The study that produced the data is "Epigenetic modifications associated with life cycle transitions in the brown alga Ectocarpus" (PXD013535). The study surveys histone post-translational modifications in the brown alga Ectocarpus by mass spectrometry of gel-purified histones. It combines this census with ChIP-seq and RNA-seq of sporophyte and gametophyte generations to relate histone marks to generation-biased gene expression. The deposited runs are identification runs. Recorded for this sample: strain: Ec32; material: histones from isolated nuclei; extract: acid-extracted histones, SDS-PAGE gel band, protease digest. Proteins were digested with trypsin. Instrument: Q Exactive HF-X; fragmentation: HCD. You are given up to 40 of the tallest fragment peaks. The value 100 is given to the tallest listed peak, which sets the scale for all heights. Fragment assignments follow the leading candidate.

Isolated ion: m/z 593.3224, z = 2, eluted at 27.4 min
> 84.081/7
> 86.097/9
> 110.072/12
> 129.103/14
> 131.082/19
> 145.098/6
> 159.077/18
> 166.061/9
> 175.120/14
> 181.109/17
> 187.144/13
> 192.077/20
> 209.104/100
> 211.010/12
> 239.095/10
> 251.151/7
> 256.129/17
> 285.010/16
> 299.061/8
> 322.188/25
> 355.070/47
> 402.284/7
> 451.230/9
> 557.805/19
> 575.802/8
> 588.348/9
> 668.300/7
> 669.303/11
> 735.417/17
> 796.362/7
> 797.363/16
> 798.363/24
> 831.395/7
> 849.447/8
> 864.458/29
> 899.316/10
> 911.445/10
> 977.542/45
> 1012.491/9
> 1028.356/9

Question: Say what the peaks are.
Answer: 402.284 y3, 588.348 y5, 735.417 y6, 864.458 y7, 977.542 y8, 557.805 y9 2+, 209.104 b2, 322.188 b3, 451.230 b4, 129.103 y1-H2O, 181.109 a2, 251.151 int HL, 84.081 K-NH3 immonium, 86.097 L/I immonium, 110.072 H immonium

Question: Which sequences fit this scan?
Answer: AHLEFGEVRK (0.99)

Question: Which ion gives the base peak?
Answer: m/z 209.104: b2, the first 2 residues (AH), charge 1+.

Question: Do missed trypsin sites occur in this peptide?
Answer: Missed cleavage count: 1; located after R9.

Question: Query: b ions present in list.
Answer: b2, b3 and b4.